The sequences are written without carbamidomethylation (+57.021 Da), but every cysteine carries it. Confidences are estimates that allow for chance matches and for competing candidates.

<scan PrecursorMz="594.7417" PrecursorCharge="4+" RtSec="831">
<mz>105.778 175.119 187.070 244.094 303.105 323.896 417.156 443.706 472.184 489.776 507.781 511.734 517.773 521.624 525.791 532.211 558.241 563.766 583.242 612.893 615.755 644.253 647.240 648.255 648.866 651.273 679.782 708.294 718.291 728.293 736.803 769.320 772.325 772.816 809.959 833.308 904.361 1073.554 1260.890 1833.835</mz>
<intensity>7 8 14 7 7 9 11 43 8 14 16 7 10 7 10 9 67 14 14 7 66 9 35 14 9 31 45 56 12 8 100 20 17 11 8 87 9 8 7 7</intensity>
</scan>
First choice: [+42.0106]-M[+15.9949]RDADADAGGGADGGDGRGGHSCR
Confidence: firm, 99%
Modifications: acetylation on the N-terminus and oxidation on M1; Theoretical neutral mass: 2374.9363 Da; Error: +0.6 ppm; Explained intensity: 75%; Cleavages seen: 12 of 23; Protein match: EKC/KEOPS complex subunit LAGE3 (LAGE3, Q14657); Residues: 1-24; Species: Homo sapiens; Precursor neutral mass: 2374.938 Da; Residues whose order the peaks leave open: M1-A4, G14-D16, G17-C23
Labelled peaks: y1 175.12, y8++ 443.71, y11++ 558.24, y12++ 615.76, y13++ 651.27, y14++ 679.78, y15++ 708.29, y16++ 736.80, y17++ 772.33, b4 532.21, b5 647.24, b6 718.29, b7 833.31, b7++ 417.16, y16-NH3++ 728.29, b5-CH4SO 583.24, b9-H2O++ 472.18, internal-DA 187.07, internal-DAG 244.09

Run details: The sample was taken from Homo sapiens. Digestion of the proteins employed trypsin. Ions fragmented via HCD.